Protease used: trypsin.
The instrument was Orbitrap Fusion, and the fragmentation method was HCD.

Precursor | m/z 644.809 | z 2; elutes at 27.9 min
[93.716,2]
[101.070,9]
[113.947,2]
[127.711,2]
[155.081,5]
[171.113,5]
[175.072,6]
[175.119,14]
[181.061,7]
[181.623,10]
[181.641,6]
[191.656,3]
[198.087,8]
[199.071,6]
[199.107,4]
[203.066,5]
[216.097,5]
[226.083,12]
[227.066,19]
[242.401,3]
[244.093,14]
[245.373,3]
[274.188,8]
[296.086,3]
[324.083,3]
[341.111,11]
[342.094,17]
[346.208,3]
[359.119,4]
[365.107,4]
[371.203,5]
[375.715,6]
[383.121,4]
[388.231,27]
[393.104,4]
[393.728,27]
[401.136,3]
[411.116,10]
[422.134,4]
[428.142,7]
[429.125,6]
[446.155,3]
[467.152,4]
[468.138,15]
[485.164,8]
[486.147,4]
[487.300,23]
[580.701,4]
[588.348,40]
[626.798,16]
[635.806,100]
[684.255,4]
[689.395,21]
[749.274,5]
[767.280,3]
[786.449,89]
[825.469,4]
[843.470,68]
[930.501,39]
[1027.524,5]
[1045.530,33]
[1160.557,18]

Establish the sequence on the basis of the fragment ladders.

Precursor m/z 644.809, charge 2+, neutral mass 1287.603 Da.

y-ion series, C-terminus onward, starting at 19.018 (water plus a proton):
y1 175.119: +156.101 = R
y2 274.188: +99.069 = V
y3 388.231: +114.043 = N
y4 487.300: +99.069 = V
y5 588.348: +101.048 = T
y6 689.395: +101.047 = T
y7 786.449: +97.054 = P
y8 843.470: +57.021 = G
y9 930.501: +87.031 = S
y10 1045.530: +115.029 = D
y11 1160.557: +115.027 = D
Taking the last y ion from MH+ leaves 128.05 = Q

b series from the N-terminal end, starting value H+ (1.007):
b2 244.093: +243.086 = maybe D + Q, or E + N, or G + W; order not shown
b3 359.119: +115.026 = D
b4 446.155: +87.036 = S

Peptide matched to the spectrum: QDDSGPTTVNVR, computed mass 1287.606 Da.

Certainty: 99%
Assignments: y1 (175.119); y2 (274.188); y3 (388.231); y4 (487.300); y5 (588.348); y6 (689.395); y7 (786.449); y7++ (393.728); y8 (843.470); y9 (930.501); y10 (1045.530); y11 (1160.557); b2 (244.093); b3 (359.119); b4 (446.155); y3-NH3 (371.203); y10-H2O (1027.524); b2-H2O (226.083); b2-NH3 (227.066); b3-H2O (341.111); b3-NH3 (342.094); b4-H2O (428.142); b4-NH3 (429.125); b5-H2O (485.164); b5-NH3 (486.147); b7-NH3 (684.255); a1 (101.070); a2 (216.097); prec-H2O++ (635.806); GP internal (155.081); PT-CO internal (171.113); DS-CO internal (175.072); PT internal (199.107); DS internal (203.066)